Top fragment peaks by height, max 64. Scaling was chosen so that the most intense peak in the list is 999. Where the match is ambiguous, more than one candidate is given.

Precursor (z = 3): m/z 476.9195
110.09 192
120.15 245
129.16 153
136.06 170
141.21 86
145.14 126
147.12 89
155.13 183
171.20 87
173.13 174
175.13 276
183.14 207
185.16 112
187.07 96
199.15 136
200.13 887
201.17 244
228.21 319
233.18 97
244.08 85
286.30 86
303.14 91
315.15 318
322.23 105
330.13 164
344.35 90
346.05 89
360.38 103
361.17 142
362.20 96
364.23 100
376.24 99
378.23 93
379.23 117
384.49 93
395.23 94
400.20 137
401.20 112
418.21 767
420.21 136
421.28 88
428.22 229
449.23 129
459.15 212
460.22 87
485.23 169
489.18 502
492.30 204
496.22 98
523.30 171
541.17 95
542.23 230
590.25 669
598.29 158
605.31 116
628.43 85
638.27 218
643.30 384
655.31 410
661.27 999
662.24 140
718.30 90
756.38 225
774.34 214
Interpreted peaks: 175.13 is y1 | 200.13 is a2 | 228.21 is b2 | 361.17 is y3 | 400.20 is y4-H2O or a4 | 418.21 is y4 | 420.21 is b8++ | 428.22 is b4 | 489.18 is y5 | 542.23 is b5 | 590.25 is y6 | 638.27 is b6-NH3 | 655.31 is b6 | 661.27 is y7 | 662.24 is y7 13C | 774.34 is y8
Peptide: NIAENLLATAGGER - 99%
Calculated mass: 1427.7369 Da; Error: -0.1 ppm; Bonds covered: 10 of 13; Precursor neutral mass: 1427.737 Da; Residues the ladder does not order: N1-I2, A3-E4, G12-E13

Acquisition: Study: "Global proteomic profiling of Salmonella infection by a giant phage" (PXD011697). Source organism: Salmonella phage SPN3US. Sample conditions: material: cells; medium: M9CA medium with glucose. Digest: trypsin. These spectra were measured on Orbitrap Fusion Lumos. Low-resolution MS/MS; allow 0.5 m/z on fragment masses.